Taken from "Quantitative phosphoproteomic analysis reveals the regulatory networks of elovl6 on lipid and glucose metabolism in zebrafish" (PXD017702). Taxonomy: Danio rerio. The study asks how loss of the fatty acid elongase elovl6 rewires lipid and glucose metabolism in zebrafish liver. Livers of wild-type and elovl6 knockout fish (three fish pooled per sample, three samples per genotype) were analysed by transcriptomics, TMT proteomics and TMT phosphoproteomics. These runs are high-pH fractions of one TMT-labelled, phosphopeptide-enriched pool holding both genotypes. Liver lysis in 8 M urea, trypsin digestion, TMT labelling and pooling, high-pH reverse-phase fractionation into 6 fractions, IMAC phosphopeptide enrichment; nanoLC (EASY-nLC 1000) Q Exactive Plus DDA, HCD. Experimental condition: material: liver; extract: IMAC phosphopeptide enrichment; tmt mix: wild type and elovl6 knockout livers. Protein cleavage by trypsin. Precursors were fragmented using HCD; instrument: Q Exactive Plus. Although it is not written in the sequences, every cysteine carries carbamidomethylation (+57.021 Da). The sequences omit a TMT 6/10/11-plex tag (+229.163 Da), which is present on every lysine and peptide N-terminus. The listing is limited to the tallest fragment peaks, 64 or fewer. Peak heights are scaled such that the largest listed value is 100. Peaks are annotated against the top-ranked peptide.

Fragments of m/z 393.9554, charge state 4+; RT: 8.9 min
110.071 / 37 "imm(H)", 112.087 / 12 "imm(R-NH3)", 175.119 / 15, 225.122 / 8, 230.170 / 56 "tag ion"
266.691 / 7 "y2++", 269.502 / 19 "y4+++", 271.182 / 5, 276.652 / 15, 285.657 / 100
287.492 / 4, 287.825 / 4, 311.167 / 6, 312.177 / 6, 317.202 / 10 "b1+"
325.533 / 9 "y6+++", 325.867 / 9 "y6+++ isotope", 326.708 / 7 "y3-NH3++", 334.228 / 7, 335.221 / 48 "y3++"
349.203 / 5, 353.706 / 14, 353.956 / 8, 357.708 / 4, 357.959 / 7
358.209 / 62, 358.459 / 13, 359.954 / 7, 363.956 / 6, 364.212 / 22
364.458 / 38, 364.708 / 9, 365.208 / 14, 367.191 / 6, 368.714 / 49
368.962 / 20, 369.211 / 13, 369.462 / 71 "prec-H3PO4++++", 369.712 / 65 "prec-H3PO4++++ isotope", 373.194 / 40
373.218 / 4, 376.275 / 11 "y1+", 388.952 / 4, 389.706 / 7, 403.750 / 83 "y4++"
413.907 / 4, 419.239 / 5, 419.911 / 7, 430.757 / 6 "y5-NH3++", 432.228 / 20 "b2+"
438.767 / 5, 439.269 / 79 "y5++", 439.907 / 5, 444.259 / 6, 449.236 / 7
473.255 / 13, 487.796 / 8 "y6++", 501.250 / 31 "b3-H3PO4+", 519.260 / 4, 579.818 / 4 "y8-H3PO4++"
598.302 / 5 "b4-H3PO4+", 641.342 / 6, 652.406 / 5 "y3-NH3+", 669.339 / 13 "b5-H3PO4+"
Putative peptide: SDS(ph)PAHHRK (0.99)
Chemical formula: C58[13C]8H108N19[15N]2O21P
Matched intensity: 51%
Bond coverage: 8 of 8
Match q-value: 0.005
Taxon: Danio rerio
Order taken from the database: none